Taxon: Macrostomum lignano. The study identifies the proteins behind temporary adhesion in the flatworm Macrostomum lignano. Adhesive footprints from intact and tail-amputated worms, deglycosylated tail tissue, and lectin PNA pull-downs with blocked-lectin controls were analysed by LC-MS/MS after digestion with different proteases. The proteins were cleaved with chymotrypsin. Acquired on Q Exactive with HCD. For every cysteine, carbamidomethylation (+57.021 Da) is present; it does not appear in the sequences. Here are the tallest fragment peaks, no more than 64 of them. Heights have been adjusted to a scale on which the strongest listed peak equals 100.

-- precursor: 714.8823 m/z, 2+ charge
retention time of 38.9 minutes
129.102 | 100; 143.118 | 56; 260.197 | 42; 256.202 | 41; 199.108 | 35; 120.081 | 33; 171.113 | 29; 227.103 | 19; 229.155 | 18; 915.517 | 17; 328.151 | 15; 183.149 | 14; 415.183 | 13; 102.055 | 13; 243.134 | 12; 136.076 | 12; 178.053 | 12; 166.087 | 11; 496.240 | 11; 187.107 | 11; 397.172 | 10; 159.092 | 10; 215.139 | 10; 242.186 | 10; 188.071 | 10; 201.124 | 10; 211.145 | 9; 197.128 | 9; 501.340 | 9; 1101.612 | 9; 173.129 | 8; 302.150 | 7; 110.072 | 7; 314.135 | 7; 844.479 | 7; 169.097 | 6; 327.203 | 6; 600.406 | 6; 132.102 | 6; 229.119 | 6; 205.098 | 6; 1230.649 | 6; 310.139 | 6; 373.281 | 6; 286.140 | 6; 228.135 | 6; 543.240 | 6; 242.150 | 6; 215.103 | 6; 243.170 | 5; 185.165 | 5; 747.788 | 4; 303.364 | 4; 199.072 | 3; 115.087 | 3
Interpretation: TPESVADEVGAIKL
Probability: 0.99
Formula: C62H105N15O23
Precursor mass error: -0.5 ppm
Explained intensity: 37%
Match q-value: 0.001
Neutral mass: 1427.750 Da
Explained peaks: 260.197: y2, 199.108: b2, 171.113: a2, 915.517: y9, 328.151: b3, 415.183: b4, 102.055: imm. E, 496.240: b5-H2O, 397.172: b4-H2O, 242.186: y2-H2O, 501.340: y5, 1101.612: y11, 314.135: internal PES, 844.479: y8, 600.406: y6, 132.102: y1, 1230.649: y12, 310.139: b3-H2O, 373.281: y3, 286.140: internal VAD, 228.135: internal VGA, 242.150: internal GAI, 243.170: y2-NH3